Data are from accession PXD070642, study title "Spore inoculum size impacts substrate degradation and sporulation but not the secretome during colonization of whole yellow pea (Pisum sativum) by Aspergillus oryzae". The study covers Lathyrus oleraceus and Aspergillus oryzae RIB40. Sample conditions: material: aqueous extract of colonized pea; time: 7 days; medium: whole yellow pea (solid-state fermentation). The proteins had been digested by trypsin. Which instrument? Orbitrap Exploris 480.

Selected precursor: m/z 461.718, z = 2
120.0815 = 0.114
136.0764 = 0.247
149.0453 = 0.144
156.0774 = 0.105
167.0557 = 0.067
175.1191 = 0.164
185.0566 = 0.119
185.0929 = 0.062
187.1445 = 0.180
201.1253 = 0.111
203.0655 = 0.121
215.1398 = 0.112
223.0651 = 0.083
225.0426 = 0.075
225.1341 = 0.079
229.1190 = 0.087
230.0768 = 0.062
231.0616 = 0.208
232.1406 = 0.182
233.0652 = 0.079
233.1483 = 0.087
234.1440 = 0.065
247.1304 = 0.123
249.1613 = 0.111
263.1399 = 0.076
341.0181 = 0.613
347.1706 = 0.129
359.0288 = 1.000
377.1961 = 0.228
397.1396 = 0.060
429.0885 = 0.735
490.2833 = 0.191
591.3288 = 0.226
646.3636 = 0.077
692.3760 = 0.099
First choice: DDTTIAMR [99%]
Modifications: none
Monoisotopic mass: 921.4226 Da
Bonds covered: 5 of 7
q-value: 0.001
Neutral mass: 921.421 Da
Order not fixed by the main ion series: A6-M7
Assignments:
175.1191: y_1
203.0655: a_2
231.0616: b_2
377.1961: y_3
490.2833: y_4
591.3288: y_5
692.3760: y_6